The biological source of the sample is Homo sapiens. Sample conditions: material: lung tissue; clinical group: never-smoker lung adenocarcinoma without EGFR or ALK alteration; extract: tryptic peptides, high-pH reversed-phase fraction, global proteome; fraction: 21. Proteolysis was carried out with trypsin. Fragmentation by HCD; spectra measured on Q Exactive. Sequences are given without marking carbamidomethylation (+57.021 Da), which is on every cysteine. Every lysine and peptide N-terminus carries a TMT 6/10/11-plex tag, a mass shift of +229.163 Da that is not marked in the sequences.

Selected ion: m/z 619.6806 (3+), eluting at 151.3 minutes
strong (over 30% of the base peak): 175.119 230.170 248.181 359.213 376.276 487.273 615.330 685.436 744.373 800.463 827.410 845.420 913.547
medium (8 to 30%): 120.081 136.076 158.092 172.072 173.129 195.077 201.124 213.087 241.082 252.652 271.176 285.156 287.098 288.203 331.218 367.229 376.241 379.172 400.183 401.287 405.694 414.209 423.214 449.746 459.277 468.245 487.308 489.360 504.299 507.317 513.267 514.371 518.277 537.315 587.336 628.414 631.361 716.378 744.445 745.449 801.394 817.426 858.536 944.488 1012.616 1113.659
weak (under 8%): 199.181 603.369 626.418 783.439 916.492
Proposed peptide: EQQETVLDGNLIIR
Reliability: near certain
Formula: C77[13C]4H138N21[15N]O27
Calculated monoisotopic mass: 1856.0206 Da
Error: -0.4 ppm
Intensity explained: 65%
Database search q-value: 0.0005
Protein's organism: Homo sapiens
Observed mass: 1856.020 Da
Order not fixed by the main ion series: none
Peak identities:
  175.119 y1
  288.203 y2
  401.287 y3
  514.371 y4
  628.414 y5
  685.436 y6
  800.463 y7
  913.547 y8
  1012.616 y9
  1113.659 y10
  359.213 b1
  487.273 b2
  615.330 b3
  744.373 b4
  845.420 b5
  944.488 b6
  158.092 y1-NH3
  271.176 y2-NH3
  783.439 y7-NH3
  827.410 b5-H2O
  331.218 a1
  459.277 a2
  587.336 a3
  716.378 a4
  817.426 a5
  916.492 a6
  172.072 int(GN)
  173.129 int(TV-CO)
  201.124 int(TV)
  285.156 int(GNL)
  287.098 int(DGN)
  400.183 int(LDGN)
  230.170 cleaved tag